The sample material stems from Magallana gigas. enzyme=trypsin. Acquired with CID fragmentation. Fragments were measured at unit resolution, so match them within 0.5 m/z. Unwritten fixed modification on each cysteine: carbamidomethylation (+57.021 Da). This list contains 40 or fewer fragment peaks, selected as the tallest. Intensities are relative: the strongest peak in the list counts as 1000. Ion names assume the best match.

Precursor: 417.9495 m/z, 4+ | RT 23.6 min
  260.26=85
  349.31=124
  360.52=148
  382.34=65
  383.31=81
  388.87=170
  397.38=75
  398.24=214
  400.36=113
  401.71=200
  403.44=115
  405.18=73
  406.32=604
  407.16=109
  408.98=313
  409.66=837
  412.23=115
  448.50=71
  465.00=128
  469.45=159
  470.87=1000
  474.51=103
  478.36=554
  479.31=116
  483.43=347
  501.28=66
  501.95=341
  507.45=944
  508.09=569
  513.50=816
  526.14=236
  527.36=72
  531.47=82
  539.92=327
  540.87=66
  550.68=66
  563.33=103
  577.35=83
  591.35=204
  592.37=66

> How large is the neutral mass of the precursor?
1667.769 Da, calculated as (m/z − 1.00728) × 4.

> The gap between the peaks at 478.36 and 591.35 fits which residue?
The gap comes to 112.99. The residue that fits is leucine or isoleucine (L/I), residue mass 113.08.

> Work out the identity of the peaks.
[(349.31, "y3 +SSR"), (478.36, "y4 +E"), (591.35, "y5 +I"), (470.87, "y12+++"), (513.50, "y13+++ +Q"), (260.26, "b2 +MQ"), (483.43, "b8++"), (539.92, "b9++ +L"), (479.31, "y4 isotope"), (592.37, "y5 isotope")]

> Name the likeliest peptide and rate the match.
* MQTTHDNHLIESSR	0.99

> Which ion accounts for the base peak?
The annotation at m/z 470.87 is y12+++, which stands for the last 12 residues (TTHDNHLIESSR), charge 3+.